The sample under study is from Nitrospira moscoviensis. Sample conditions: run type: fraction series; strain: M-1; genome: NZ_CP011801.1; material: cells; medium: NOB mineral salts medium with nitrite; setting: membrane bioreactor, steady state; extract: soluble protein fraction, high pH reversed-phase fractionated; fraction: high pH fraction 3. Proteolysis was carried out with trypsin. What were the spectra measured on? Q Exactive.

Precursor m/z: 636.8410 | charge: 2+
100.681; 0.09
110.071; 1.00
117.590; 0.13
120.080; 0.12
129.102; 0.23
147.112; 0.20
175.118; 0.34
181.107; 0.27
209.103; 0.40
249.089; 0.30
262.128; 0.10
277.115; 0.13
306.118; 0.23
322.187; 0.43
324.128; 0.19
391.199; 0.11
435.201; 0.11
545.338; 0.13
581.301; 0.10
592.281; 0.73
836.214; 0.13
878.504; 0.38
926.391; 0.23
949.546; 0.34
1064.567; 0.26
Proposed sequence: HADAPHVVASLR
Match probability: 0.90
Could also be: none
PTMs: none; Molecular formula: C55H89N19O16; Monoisotopic mass: 1271.6735 Da; Mass error: -4.7 ppm; Matched intensity: 53%; Neutral mass: 1271.667 Da
Peak labels:
100.681; 0.09 unassigned
110.071; 1.00 H immonium
117.590; 0.13 unassigned
120.080; 0.12 unassigned
129.102; 0.23 unassigned
147.112; 0.20 unassigned
175.118; 0.34 y_1
181.107; 0.27 a_2
209.103; 0.40 b_2
249.089; 0.30 unassigned
262.128; 0.10 unassigned
277.115; 0.13 unassigned
306.118; 0.23 b_3-H2O
322.187; 0.43 unassigned
324.128; 0.19 b_3
391.199; 0.11 unassigned
435.201; 0.11 unassigned
545.338; 0.13 y_5
581.301; 0.10 unassigned
592.281; 0.73 unassigned
836.214; 0.13 unassigned
878.504; 0.38 y_8
926.391; 0.23 unassigned
949.546; 0.34 y_9
1064.567; 0.26 y_10